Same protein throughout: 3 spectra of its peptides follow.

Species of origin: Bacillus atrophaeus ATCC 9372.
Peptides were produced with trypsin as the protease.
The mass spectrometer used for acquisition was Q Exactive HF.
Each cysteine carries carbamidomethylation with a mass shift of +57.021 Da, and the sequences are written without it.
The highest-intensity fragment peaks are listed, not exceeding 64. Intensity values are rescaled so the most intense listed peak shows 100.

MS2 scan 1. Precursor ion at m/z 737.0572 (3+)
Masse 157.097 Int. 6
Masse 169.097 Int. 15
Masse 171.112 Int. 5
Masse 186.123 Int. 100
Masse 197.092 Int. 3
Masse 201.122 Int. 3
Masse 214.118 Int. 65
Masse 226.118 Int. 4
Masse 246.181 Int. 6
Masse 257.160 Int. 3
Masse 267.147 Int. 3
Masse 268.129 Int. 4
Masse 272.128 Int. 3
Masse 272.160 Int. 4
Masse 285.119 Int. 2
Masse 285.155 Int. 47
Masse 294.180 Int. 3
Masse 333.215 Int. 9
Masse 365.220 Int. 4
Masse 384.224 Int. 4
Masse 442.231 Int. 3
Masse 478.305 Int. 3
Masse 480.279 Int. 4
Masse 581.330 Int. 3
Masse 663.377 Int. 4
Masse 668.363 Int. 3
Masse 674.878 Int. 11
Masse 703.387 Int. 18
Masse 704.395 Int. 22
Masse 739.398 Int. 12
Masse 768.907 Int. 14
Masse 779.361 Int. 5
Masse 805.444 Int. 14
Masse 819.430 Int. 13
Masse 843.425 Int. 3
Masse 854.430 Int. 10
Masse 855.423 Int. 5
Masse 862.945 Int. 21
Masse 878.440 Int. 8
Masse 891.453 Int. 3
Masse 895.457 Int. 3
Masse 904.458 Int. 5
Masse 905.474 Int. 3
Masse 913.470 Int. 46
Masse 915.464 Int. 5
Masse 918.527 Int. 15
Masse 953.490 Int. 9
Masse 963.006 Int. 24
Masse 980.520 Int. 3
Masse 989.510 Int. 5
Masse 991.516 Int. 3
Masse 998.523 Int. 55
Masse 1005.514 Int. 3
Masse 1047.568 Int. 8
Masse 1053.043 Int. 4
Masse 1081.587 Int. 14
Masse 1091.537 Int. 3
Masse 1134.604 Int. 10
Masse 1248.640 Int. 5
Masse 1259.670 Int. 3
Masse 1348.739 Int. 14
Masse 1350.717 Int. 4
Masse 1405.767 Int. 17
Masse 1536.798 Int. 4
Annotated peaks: 246.181 (y2); 333.215 (y3); 480.279 (y4); 581.330 (y5); 668.363 (y6); 739.398 (y7); 854.430 (y8); 953.490 (y9); 1081.587 (y10); 1348.739 (y13); 674.878 (y13^2+); 1405.767 (y14); 703.387 (y14^2+); 1536.798 (y15); 768.907 (y15^2+); 819.430 (y16^2+); 862.945 (y17^2+); 913.470 (y18^2+); 963.006 (y19^2+); 998.523 (y20^2+); 214.118 (b2); 285.155 (b3); 384.224 (b4); 904.458 (y18-18^2+); 989.510 (y20-18^2+); 197.092 (b2-17); 267.147 (b3-18); 268.129 (b3-17); 186.123 (a2); 257.160 (a3); 171.112 (int(VA)); 201.122 (int(VT)); 272.160 (int(AVT))
Best hit: NVAVTSTMGPGIKVDASTFSVK - 0.99

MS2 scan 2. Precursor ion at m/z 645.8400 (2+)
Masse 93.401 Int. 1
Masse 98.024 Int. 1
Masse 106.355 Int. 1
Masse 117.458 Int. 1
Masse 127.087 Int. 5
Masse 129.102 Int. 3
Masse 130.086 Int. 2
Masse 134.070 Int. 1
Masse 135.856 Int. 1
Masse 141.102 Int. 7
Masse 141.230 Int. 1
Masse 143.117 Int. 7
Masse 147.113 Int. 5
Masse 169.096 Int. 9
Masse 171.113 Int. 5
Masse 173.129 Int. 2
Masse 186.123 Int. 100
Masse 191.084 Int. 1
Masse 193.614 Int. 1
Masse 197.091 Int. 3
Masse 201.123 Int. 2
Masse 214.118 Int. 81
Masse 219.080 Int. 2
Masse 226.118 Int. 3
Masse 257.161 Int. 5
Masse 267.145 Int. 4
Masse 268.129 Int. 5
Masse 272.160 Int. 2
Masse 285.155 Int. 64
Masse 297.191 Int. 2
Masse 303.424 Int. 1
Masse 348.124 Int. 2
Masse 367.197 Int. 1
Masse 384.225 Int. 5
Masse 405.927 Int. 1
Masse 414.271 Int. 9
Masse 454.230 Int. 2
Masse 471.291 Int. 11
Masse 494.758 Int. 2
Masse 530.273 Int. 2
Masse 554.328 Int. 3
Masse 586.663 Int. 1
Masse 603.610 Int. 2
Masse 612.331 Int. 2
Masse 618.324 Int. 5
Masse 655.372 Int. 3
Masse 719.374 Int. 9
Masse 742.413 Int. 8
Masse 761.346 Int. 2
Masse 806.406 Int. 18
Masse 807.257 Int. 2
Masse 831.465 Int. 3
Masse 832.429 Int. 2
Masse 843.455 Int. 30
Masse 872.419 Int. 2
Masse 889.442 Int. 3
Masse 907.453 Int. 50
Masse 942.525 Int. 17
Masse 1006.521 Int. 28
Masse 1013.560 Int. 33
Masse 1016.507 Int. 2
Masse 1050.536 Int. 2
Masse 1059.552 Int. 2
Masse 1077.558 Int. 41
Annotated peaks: 147.113 (y1); 414.271 (y4); 471.291 (y5); 618.324 (y6); 719.374 (y7); 806.406 (y8); 907.453 (y9); 454.230 (y9^2+); 1006.521 (y10); 1077.558 (y11); 214.118 (b2); 285.155 (b3); 384.225 (b4); 129.102 (y1-18); 130.086 (y1-17); 554.328 (y6-64); 655.372 (y7-64); 843.455 (y9-64); 889.442 (y9-18); 942.525 (y10-64); 494.758 (y10-18^2+); 1013.560 (y11-64); 1059.552 (y11-18); 530.273 (y11-18^2+); 197.091 (b2-17); 267.145 (b3-18); 268.129 (b3-17); 367.197 (b4-17); 186.123 (a2); 257.161 (a3); 143.117 (int(VA-28)); 171.113 (int(VA)); 173.129 (int(VT-28)); 201.123 (int(VT)); 272.160 (int(AVT))
Best hit: NVAVTSTM(+15.99)GPGIK - 0.99

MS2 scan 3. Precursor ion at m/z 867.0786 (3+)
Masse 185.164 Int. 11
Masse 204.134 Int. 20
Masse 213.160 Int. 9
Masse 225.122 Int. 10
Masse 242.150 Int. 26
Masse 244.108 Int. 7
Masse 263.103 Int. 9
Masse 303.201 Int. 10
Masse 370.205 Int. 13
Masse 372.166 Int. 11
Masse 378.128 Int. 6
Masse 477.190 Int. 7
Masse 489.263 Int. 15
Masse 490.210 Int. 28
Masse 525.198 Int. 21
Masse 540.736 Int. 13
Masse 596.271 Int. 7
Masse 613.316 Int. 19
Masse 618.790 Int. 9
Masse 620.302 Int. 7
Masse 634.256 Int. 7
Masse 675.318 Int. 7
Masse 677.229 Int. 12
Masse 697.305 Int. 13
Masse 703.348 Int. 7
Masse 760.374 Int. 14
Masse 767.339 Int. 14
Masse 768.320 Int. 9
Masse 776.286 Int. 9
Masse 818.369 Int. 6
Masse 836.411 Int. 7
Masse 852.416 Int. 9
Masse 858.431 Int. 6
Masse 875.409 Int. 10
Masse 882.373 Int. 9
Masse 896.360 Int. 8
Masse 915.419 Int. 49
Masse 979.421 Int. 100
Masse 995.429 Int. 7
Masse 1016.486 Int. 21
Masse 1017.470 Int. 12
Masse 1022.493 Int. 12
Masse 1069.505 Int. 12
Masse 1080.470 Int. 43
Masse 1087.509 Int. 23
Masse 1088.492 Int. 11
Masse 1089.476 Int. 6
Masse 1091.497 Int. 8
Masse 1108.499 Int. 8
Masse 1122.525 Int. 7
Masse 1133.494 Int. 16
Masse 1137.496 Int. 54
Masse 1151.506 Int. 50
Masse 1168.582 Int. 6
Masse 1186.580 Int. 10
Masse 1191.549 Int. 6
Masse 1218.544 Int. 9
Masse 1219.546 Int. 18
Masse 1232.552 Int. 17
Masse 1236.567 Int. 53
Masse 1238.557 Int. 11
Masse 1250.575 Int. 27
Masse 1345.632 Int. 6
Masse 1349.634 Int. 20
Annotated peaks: 204.134 (y2); 303.201 (y3); 489.263 (y5); 620.302 (y6); 767.339 (y7); 882.373 (y8); 979.421 (y9); 490.210 (y9^2+); 1080.470 (y10); 540.736 (y10^2+); 1151.506 (y11); 1250.575 (y12); 242.150 (b2); 370.205 (b3); 613.316 (b5); 760.374 (b6); 875.409 (b7); 1137.496 (b9); 1236.567 (b10); 1349.634 (b11); 703.348 (y7-64); 818.369 (y8-64); 915.419 (y9-64); 1087.509 (y11-64); 1133.494 (y11-18); 1186.580 (y12-64); 1232.552 (y12-18); 1345.632 (y13-18); 225.122 (b2-17); 596.271 (b5-17); 1218.544 (b10-18); 1219.546 (b10-17); 185.164 (int(VI-28)); 213.160 (int(VI)); 244.108 (int(GW)); 263.103 (int(FD)); 372.166 (int(QGW)); 378.128 (int(DFD)); 525.198 (int(FDFD)); 677.229 (int(PDM(+15.99)MGE))
Best hit: IQQGWFDFDVIVATPDM(+15.99)MGEVGK - 0.85; or IQQGWFDFDVIVATPDMM(+15.99)GEVGK - 0.10

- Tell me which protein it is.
  Large ribosomal subunit protein uL1 (rplA, A0ABM5M3P5).

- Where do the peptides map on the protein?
  IQQGWFDFDVIVATPDMMGEVGK (104-126), NVAVTSTMGPGIK (211-223), NVAVTSTMGPGIKVDASTFSVK (211-232).

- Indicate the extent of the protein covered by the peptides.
  Covered residues: 45/232 (19%).